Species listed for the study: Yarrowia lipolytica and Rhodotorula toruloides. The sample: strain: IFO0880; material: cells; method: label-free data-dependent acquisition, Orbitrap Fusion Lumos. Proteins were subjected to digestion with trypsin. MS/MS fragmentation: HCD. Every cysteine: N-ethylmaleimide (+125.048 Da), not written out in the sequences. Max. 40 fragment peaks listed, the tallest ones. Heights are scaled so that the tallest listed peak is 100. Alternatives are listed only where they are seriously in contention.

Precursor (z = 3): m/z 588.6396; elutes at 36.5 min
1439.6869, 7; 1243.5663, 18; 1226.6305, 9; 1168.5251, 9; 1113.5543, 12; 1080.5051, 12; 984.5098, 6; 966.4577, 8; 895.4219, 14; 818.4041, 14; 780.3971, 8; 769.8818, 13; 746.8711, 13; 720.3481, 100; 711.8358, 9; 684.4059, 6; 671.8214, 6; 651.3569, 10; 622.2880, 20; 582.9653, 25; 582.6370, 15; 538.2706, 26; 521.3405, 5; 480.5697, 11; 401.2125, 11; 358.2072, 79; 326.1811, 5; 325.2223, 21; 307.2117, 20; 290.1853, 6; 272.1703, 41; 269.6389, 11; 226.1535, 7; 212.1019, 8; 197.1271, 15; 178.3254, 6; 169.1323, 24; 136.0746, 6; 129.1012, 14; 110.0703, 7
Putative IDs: {"KPVPVYNADELHEPR": 0.99}
Elemental formula: C79H122N22O24
Mass error: -1.8 ppm
Share of listed intensity explained: 81%
Protein's organism: Rhodotorula toruloides
Marked peaks:
- 720.3481: y12++
- 272.1703: y2
- 538.2706: y4
- 582.9653: precursor-NH3+++
- 169.1323: internal PV-CO
- 325.2223: b3
- 622.2880: y10++
- 307.2117: b3-H2O
- 1243.5663: y10
- 582.6370: precursor-H2O+++
- 197.1271: internal PV
- 818.4041: y14++
- 895.4219: y7
- 746.8711: b13++
- 769.8818: y13++
- 1113.5543: b10
- 1080.5051: y9
- 480.5697: y12+++
- 401.2125: y3
- 269.6389: y4++
- 651.3569: y5
- 711.8358: y12-NH3++
- 1226.6305: b11
- 780.3971: y6
- 966.4577: y8
- 1439.6869: y12
- 226.1535: b2
- 110.0703: imm. H
- 684.4059: b6
- 984.5098: b9
- 136.0746: imm. Y
- 671.8214: y11++
- 326.1811: y5++
- 521.3405: b5